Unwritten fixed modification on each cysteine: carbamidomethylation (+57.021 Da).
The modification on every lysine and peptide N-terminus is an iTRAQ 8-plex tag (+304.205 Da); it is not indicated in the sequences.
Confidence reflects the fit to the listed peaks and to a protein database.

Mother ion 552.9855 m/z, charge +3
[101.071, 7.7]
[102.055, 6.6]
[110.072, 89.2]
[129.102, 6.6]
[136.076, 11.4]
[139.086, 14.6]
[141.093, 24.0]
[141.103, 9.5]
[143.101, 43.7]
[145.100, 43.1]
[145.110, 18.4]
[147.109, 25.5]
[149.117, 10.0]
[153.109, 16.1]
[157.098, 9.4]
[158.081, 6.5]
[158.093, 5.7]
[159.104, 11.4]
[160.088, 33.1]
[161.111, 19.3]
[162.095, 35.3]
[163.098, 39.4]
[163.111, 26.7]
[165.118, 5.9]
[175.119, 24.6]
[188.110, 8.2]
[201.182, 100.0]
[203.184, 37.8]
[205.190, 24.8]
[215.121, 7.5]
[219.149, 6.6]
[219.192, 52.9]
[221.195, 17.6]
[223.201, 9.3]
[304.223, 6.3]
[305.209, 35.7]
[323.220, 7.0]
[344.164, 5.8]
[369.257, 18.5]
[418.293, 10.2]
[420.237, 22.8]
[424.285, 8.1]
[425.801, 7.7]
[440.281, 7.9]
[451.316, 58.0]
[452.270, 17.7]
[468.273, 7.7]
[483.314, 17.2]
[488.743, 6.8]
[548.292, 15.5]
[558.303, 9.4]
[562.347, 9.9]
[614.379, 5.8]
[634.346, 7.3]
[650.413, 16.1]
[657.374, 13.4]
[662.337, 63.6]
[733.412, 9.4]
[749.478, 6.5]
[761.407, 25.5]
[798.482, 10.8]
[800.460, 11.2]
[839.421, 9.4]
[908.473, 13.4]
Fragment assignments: 451.316: y1, 650.413: y3, 749.478: y4, 420.237: b1, 548.292: b2, 662.337: b3, 761.407: b4, 908.473: b5, 562.347: y2-NH3, 634.346: a3, 733.412: a4, 101.071: imm(Q), 305.209: tag ion
Putative IDs:
- DQNVFVAQK, 0.99
Monoisotopic mass: 1655.9456 Da | Mass error: -6.6 ppm | Bond coverage: 7 of 8 | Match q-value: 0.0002 | Source protein: Collagen alpha-3(VI) chain (COL6A3, P12111) | Position in protein: 1848-1856 | Organism: Homo sapiens

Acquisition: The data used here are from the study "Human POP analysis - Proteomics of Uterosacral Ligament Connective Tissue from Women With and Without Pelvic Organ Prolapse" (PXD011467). The biological material was derived from Homo sapiens. Experimental condition: material: uterosacral ligament connective tissue. Peptides were produced with trypsin as the protease. Instrument used: Q Exactive.